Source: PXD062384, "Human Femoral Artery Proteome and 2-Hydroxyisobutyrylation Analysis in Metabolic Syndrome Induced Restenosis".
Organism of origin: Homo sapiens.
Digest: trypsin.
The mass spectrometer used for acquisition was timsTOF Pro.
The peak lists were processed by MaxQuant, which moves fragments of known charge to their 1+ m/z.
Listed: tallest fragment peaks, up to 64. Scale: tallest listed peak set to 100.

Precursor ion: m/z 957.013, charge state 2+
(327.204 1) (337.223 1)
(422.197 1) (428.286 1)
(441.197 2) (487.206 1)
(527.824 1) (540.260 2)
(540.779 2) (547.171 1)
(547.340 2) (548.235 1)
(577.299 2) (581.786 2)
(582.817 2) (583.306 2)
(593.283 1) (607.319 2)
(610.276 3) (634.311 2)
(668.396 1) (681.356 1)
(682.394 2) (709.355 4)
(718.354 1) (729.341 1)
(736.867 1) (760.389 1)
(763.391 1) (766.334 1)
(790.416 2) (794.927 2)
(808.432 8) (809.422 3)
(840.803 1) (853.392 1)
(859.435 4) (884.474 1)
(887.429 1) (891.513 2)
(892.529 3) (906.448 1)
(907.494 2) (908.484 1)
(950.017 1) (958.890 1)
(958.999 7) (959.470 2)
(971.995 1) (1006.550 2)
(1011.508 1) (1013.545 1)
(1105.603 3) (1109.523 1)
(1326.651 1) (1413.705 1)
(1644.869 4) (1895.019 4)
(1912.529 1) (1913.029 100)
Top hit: (+26)-GGKPDEVVVDGTVSSTVLK, 0.35; another sequence or form, 0.65
Precursor neutral mass: 1912.011 Da
Assigned peaks: 1913.029 [parent] | 808.432 [b8] | 709.355 [b7] | 1644.869 [y16] | 1105.603 [y11] | 610.276 [b6] | 547.340 [y5] | 891.513 [y9] | 581.786 [b12-H2O^2+] | 1006.550 [y10] | 790.416 [b8-H2O] | 907.494 [b9] | 718.354 [b15-H2O^2+] | 681.356 [a7]